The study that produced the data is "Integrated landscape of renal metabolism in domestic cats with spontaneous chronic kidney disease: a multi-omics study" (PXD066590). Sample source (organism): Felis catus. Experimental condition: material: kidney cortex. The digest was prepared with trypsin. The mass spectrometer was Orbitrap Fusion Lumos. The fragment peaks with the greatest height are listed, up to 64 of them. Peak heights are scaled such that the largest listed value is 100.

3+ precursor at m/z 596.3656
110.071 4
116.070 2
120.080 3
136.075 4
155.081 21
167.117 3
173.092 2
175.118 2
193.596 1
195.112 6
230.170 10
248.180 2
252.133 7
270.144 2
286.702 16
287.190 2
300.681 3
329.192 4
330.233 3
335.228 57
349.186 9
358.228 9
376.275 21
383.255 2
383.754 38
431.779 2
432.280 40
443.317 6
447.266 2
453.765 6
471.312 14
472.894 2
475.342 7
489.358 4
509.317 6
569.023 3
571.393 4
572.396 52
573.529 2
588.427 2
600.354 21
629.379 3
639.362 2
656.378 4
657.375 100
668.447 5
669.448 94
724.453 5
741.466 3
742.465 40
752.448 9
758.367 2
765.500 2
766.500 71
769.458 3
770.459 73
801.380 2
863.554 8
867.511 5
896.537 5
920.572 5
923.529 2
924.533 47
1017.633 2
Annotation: y1 (376.275), y2 (475.342), y3 (572.396), y3(2+) (286.702), y4 (669.448), y4(2+) (335.228), y5 (766.500), y5(2+) (383.754), y6 (863.554), y6(2+) (432.280), y7 (920.572), y8 (1017.633), y8(2+) (509.317), b1 (287.190), b2 (358.228), b3 (471.312), b4 (600.354), b5 (657.375), b6 (770.459), b7 (867.511), b8 (924.533), b5-18 (639.362), b6-18 (752.448), a2 (330.233), a3 (443.317), a5 (629.379), a6 (742.465), a8 (896.537), internal PG (155.081), internal PP-28 (167.117), internal PP (195.112), internal PGP (252.133), internal PGPP (349.186), cleaved tag (230.170)
Call: [TMT6plex]-GALEGLPGPPPPVK[TMT6plex] 99%
Calculated monoisotopic mass: 1786.0759 Da; Error: -0.5 ppm; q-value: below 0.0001; Taxon: Felis catus; Measured neutral mass: 1786.075 Da